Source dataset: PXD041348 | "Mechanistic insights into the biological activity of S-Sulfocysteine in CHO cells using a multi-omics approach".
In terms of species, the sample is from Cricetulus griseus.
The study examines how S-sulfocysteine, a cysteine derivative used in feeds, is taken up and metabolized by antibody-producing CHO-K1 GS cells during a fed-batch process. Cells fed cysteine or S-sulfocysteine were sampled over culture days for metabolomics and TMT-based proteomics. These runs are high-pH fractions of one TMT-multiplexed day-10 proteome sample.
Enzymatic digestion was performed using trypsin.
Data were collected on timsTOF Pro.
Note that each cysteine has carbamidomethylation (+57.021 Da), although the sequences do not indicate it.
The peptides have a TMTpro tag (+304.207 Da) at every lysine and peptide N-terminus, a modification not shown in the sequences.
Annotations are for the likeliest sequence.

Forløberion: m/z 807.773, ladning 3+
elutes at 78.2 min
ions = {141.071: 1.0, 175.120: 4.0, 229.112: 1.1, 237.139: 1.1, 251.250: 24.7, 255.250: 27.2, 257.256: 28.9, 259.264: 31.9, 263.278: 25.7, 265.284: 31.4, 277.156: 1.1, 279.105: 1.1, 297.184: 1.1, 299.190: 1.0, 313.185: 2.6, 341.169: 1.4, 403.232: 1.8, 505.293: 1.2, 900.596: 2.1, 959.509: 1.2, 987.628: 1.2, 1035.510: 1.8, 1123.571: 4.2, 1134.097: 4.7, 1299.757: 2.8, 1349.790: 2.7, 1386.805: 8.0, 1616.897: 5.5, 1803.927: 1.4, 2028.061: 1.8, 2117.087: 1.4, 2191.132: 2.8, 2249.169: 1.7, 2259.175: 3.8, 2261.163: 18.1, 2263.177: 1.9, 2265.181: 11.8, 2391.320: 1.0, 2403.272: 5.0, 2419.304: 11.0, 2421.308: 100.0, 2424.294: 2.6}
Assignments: y1+ at 175.120, b2+ at 505.293, y5+ at 900.596, y6+ at 987.628, b7+ at 1035.510, y9+ at 1299.757, y10+ at 1386.805, y14+ at 1803.927, y16-H2O+ at 2028.061, prec+ at 2421.308
Peptide matches:
- AELGMNDSPSQSPPVKR	probable, 90%
Modifications: only the fixed ones; Elemental formula: C91[13C]14H175N25[15N]4O33S; Monoisotopic mass: 2420.2979 Da; Intensity explained: 32%; Backbone bonds with an ion: 7 of 16; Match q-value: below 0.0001; Protein match: Propionate--CoA ligase (Acss2, A0A9J7G9H9); Protein positions: 256-272; Measured neutral mass: 2420.297 Da